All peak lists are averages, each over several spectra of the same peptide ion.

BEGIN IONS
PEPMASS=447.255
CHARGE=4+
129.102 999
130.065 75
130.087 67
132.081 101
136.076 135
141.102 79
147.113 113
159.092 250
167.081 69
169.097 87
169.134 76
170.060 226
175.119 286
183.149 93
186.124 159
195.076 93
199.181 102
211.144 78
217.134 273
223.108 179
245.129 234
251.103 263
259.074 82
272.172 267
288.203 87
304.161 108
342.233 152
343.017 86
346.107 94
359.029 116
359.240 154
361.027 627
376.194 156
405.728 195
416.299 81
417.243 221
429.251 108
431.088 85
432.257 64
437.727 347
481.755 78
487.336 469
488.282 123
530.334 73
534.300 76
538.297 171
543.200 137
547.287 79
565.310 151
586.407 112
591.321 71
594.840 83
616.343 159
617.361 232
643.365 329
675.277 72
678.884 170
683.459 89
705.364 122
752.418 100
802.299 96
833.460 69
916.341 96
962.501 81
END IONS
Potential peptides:
- GKPFAPLLEKNSKSGGR (confidence 99%)
Modified residues: none; Elemental formula: C79H132N24O23; Share of listed intensity explained: 21%; Source protein: Large ribosomal subunit protein uL2 (rplB, P60422); Location: 27-43; Residues the ladder does not order: G1-K2, S12-K13, S14-G16
Peaks accounted for: y1 (175.119), y4 (376.194), y6 (591.321), y7 (705.364), y8 (833.460), y9 (962.501), y9++ (481.755), y10++ (538.297), y11++ (594.840), y12++ (643.365), y13++ (678.884), y14++ (752.418), y15+++ (534.300), b2 (186.124), b2-NH3 (169.097), int(FAPL) (429.251)

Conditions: Sample species: Escherichia coli. How were the ions fragmented? By HCD.